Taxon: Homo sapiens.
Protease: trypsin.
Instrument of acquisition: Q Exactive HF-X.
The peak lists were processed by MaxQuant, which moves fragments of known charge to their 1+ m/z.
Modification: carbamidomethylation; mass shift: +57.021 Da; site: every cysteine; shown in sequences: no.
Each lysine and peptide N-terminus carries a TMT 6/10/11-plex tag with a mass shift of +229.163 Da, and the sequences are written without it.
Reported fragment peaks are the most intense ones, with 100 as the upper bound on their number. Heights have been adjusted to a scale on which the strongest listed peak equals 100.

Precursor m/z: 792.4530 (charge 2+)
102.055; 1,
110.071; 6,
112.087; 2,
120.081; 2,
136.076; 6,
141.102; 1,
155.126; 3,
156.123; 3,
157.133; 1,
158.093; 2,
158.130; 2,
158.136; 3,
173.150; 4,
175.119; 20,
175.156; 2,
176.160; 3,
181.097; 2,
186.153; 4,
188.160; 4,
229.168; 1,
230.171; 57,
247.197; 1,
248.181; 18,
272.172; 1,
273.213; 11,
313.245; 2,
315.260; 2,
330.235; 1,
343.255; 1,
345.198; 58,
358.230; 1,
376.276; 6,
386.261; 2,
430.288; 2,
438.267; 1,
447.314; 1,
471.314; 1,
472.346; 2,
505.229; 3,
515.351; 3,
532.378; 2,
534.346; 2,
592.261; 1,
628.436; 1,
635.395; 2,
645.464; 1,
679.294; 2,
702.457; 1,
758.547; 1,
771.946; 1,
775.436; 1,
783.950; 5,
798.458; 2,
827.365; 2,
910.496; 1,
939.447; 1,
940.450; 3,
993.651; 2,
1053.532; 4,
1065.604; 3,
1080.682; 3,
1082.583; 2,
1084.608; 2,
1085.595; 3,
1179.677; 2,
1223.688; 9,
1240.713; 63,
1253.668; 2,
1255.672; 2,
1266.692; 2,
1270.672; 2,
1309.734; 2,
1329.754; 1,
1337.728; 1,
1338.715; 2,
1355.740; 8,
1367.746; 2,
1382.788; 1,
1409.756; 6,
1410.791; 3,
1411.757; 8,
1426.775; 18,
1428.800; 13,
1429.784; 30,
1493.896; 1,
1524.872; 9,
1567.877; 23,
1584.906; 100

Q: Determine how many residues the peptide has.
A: 9 amino acid residues.

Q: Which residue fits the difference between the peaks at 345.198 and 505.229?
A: A difference of 160.031 is observed; it matches cysteine (C) with carbamidomethylation, residue mass 160.031.

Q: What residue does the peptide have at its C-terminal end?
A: Arginine (R)

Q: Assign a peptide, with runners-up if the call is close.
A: N[Deamidated]CSSFLIKR
Certainty: 0.99

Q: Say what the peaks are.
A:
y1 +R: 175.119
y2 +K: 532.378
y3 +I: 645.464
y4 +L: 758.547
b1 +N[Deamidated]: 345.198
b2 +C: 505.229
b3 +S: 592.261
b4 +S: 679.294
b6 +FL: 939.447
y1-NH3: 158.093
y2-NH3: 515.351
y3-NH3: 628.436
immonium R-NH3: 112.087
immonium F: 120.081
intact tag: 230.171

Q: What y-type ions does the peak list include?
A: y1, y2, y3 and y4.

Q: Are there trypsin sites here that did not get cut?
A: 1, on the C-terminal side of K8.